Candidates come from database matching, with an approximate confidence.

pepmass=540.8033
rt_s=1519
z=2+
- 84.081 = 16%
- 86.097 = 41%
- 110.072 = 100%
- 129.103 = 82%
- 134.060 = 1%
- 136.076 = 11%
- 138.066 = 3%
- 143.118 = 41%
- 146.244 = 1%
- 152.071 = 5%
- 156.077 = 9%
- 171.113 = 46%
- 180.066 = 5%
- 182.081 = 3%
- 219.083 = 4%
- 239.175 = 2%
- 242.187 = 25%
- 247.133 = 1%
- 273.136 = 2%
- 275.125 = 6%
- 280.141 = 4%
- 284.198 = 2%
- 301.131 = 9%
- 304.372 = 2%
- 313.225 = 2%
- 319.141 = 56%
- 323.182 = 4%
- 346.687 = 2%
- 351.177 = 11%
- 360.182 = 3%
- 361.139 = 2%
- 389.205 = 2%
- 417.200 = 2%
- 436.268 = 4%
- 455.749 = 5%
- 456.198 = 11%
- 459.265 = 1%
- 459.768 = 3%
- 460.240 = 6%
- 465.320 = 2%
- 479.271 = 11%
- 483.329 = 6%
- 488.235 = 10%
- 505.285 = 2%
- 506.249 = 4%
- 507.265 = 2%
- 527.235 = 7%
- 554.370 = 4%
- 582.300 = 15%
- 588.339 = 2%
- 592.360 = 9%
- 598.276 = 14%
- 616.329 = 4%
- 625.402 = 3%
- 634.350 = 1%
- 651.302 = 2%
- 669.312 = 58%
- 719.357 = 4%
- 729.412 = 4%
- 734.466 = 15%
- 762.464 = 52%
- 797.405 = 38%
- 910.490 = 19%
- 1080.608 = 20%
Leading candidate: AVLKAAAHHY 99%
Modifications: none | Precursor error: +4.1 ppm | Share of listed intensity explained: 72% | Bonds covered: 9 of 9 | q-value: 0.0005 | Organism: Homo sapiens | Measured neutral mass: 1079.592 Da
Ions assigned: 84.081 [imm(K-17)], 86.097 [imm(L/I)], 110.072 [imm(H)], 136.076 [imm(Y)], 143.118 [a2], 171.113 [b2], 182.081 [y1], 242.187 [int LK], 247.133 [int HH-28], 275.125 [int HH], 280.141 [int AAH], 284.198 [b3], 301.131 [y2-18], 313.225 [int LKA], 319.141 [y2], 351.177 [int AAAH], 417.200 [int AAHH], 455.749 [y8^2], 456.198 [y3], 465.320 [b5-18], 483.329 [b5], 505.285 [y9^2], 527.235 [y4], 554.370 [b6], 598.276 [y5], 625.402 [b7], 669.312 [y6], 734.466 [a8], 762.464 [b8], 797.405 [y7], 910.490 [y8]

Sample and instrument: The specimen is from Homo sapiens. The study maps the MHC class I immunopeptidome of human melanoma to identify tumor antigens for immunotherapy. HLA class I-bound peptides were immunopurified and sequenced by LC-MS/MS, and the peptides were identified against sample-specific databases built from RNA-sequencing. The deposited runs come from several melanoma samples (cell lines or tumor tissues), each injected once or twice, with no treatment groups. Recorded for this sample: extract: MHC class I immunoprecipitated peptides. Which protease was used? None; the peptides were measured undigested. Instrument = orbitrap.